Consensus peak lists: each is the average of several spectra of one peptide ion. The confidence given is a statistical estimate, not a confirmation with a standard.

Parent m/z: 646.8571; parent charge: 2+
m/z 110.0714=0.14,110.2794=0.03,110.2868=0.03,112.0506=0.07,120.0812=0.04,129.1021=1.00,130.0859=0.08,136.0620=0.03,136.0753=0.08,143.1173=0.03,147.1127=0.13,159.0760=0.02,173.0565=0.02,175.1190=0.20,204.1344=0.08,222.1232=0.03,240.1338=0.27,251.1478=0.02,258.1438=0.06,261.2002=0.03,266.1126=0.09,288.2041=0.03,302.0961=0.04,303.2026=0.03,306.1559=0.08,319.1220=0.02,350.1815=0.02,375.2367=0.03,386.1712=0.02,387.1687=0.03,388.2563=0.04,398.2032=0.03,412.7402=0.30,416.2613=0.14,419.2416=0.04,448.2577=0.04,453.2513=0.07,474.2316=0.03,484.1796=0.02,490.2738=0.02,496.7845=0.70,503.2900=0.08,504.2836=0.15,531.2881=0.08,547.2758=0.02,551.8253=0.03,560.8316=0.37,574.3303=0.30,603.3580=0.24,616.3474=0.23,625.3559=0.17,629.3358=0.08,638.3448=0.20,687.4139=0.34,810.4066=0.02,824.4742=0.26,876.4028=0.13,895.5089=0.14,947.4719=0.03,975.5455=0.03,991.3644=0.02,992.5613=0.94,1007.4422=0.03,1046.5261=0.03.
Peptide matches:
#1 (+43.01)-EKPAHLAQSIR: near certain, 99%
Formula: C55H93N19O17 | Monoisotopic mass: 1291.6997 Da | Intensity explained: 53% | Backbone bonds with an ion: 10 of 10 | Source protein: Putative glucose-6-phosphate 1-epimerase (yeaD, P39173) | Organism: Escherichia coli
Peak assignments:
m/z 110.07: immonium H
m/z 173.06: b1
m/z 175.12: y1
m/z 251.15: HL internal
m/z 288.20: y2
m/z 306.16: PAH internal
m/z 375.24: y3
m/z 398.20: b3
m/z 412.74: y7^2+
m/z 419.24: PAHL internal
m/z 448.26: y8^2+
m/z 490.27: PAHLA internal
m/z 496.78: y9^2+
m/z 503.29: y4
m/z 551.83: y10-H2O^2+
m/z 560.83: y10^2+
m/z 574.33: y5
m/z 638.34: precursor-NH3^2+
m/z 687.41: y6
m/z 824.47: y7
m/z 895.51: y8
m/z 975.55: y9-NH3
m/z 992.56: y9

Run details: The sample was sourced from Escherichia coli. Peptides were fragmented with HCD.